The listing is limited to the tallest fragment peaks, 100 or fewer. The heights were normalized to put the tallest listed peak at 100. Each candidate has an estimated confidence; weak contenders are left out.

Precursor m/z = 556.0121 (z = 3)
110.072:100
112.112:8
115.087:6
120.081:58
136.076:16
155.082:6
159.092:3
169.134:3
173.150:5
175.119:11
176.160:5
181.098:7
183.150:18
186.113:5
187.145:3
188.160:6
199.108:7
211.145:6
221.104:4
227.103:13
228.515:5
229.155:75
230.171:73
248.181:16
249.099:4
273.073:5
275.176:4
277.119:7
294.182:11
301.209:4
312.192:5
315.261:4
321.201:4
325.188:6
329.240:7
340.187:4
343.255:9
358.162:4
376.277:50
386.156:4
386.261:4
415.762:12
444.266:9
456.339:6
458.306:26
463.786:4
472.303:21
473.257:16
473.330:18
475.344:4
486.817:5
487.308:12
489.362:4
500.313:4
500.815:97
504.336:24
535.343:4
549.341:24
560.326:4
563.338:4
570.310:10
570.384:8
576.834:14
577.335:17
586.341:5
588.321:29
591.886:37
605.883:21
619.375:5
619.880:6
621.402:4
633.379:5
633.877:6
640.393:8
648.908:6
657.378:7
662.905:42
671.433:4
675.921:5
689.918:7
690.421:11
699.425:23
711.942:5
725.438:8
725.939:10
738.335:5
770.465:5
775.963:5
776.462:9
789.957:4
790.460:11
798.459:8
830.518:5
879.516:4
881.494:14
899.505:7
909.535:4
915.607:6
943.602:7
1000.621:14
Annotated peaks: y2-H2O at 211.145 | y2 at 229.155 | tag ion at 230.171 | internal PIN at 325.188 | b4++ at 415.762 | b5-NH3++ at 463.786 | b5++ at 472.303 | b6++ at 500.815 | b7++ at 549.341 | b8++ at 605.883 | b9++ at 662.905 | b4 at 830.518 | a5 at 915.607 | b5 at 943.602 | b6 at 1000.621
First choice: [+229.1629]-K[+229.1629]EGGLGPINIPL - 99%
Mass error: -5.2 ppm; Share of listed intensity explained: 32%; Bond coverage: 7 of 11; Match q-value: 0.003; Source protein: Peroxiredoxin TSA1 (TSA1, P34760); Species: Saccharomyces cerevisiae; Measured neutral mass: 1665.014 Da; Cleavage: one end was not made by the enzyme; Residues whose order the peaks leave open: K1-G4, P11-L12

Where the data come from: The sample was obtained from Saccharomyces cerevisiae. Experimental condition: strain: BY4743 (diploid); material: isolated nuclei. Cleaved with trypsin. Tandem mass spectra were obtained on Q Exactive.